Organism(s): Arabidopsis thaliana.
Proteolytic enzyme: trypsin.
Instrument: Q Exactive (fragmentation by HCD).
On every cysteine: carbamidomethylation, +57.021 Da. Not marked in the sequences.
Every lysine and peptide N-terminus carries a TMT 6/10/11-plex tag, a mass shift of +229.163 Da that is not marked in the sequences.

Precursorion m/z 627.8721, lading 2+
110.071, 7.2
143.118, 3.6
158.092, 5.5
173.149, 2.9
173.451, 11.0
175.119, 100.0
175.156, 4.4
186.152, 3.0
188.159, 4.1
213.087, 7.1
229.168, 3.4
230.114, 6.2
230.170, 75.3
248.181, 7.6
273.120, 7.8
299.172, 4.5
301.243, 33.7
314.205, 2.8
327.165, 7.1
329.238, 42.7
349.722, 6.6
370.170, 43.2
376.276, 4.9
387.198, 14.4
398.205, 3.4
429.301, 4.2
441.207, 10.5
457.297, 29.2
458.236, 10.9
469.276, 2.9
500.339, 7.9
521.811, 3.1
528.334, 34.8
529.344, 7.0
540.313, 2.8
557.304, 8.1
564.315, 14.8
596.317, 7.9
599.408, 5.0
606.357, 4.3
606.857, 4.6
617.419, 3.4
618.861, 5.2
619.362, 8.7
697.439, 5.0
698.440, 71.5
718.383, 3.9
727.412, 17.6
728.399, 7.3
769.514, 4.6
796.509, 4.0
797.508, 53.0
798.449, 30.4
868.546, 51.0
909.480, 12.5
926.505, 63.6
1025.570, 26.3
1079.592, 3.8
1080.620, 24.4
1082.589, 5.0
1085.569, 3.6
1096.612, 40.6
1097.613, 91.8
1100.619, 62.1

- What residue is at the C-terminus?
  R = arginine.

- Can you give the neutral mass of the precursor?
  1253.730 Da, calculated as (m/z − 1.00728) × 2.

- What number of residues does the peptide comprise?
  10 amino acid residues.

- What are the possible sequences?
  VQAVAVAPDR
Est. probability: 0.99

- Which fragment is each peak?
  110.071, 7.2 none
143.118, 3.6 none
158.092, 5.5 y1-17
173.149, 2.9 none
173.451, 11.0 none
175.119, 100.0 y1
175.156, 4.4 none
186.152, 3.0 none
188.159, 4.1 none
213.087, 7.1 internal PD
229.168, 3.4 none
230.114, 6.2 none
230.170, 75.3 cleaved tag
248.181, 7.6 none
273.120, 7.8 y2-17
299.172, 4.5 internal QAV
301.243, 33.7 a1
314.205, 2.8 none
327.165, 7.1 none
329.238, 42.7 b1
349.722, 6.6 none
370.170, 43.2 y3-17
376.276, 4.9 none
387.198, 14.4 y3
398.205, 3.4 none
429.301, 4.2 a2
441.207, 10.5 y4-17
457.297, 29.2 b2
458.236, 10.9 y4
469.276, 2.9 none
500.339, 7.9 a3
521.811, 3.1 none
528.334, 34.8 b3
529.344, 7.0 none
540.313, 2.8 none
557.304, 8.1 y5
564.315, 14.8 none
596.317, 7.9 none
599.408, 5.0 none
606.357, 4.3 none
606.857, 4.6 none
617.419, 3.4 none
618.861, 5.2 p-18^2
619.362, 8.7 p-17^2
697.439, 5.0 none
698.440, 71.5 b5
718.383, 3.9 none
727.412, 17.6 y7
728.399, 7.3 none
769.514, 4.6 a6
796.509, 4.0 none
797.508, 53.0 b6
798.449, 30.4 y8
868.546, 51.0 b7
909.480, 12.5 y9-17
926.505, 63.6 y9
1025.570, 26.3 none
1079.592, 3.8 none
1080.620, 24.4 b9
1082.589, 5.0 none
1085.569, 3.6 none
1096.612, 40.6 none
1097.613, 91.8 none
1100.619, 62.1 none